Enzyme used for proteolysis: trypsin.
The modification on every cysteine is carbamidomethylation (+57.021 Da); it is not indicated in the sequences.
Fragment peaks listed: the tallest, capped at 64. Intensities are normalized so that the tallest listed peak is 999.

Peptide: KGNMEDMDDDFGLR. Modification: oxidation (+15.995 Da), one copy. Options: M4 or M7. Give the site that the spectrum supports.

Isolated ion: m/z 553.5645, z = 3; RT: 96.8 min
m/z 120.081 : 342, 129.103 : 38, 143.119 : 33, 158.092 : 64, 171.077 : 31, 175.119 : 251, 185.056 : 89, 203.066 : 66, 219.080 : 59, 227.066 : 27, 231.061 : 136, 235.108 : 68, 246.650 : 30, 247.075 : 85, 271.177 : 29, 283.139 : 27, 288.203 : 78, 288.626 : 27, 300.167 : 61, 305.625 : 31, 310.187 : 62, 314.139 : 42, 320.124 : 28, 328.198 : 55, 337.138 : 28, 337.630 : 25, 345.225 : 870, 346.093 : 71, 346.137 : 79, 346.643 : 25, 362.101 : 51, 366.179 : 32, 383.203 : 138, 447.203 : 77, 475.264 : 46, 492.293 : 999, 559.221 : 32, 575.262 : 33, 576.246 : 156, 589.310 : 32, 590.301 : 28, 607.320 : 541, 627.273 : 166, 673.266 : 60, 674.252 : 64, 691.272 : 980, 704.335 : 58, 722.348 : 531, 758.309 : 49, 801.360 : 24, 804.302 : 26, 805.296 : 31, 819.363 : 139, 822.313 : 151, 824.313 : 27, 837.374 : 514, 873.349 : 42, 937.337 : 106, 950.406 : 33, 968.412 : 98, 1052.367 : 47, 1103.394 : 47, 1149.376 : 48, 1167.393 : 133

M4 carries the modification: KGNM[Oxidation]EDMDDDFGLR. There is a fit between b5+ at 576.246, b6+ at 691.272 and y8+ at 968.412 and M4, and none between b5+ at 576.246, b6+ at 691.272 and y8+ at 968.412 and M7.

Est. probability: 0.99
Assignments: [(120.081, "imm F"), (158.092, "y1-NH3+"), (175.119, "y1+"), (203.066, "DD-CO internal"), (219.080, "DM-CO internal"), (231.061, "DD internal"), (246.650, "y4++"), (247.075, "DM internal"), (271.177, "y2-NH3+"), (283.139, "b3-NH3+"), (288.203, "y2+"), (288.626, "b5++"), (300.167, "b3+"), (320.124, "DFG internal"), (328.198, "y3-NH3+"), (337.138, "b6-H2O++"), (337.630, "b6-NH3++"), (345.225, "y3+"), (346.137, "b6++"), (362.101, "DMD internal"), (383.203, "b4-CH4SO+"), (447.203, "b4+"), (475.264, "y4-NH3+"), (492.293, "y4+"), (559.221, "b5-NH3+"), (576.246, "b5+"), (589.310, "y5-H2O+"), (607.320, "y5+"), (627.273, "b6-CH4SO+"), (673.266, "b6-H2O+"), (674.252, "b6-NH3+"), (691.272, "b6+"), (704.335, "y6-H2O+"), (722.348, "y6+"), (804.302, "b7-H2O+"), (819.363, "y7-H2O+"), (822.313, "b7+"), (837.374, "y7+"), (937.337, "b8+"), (950.406, "y8-H2O+"), (968.412, "y8+"), (1052.367, "b9+"), (1103.394, "b10-CH4SO+"), (1149.376, "b10-H2O+"), (1167.393, "b10+")]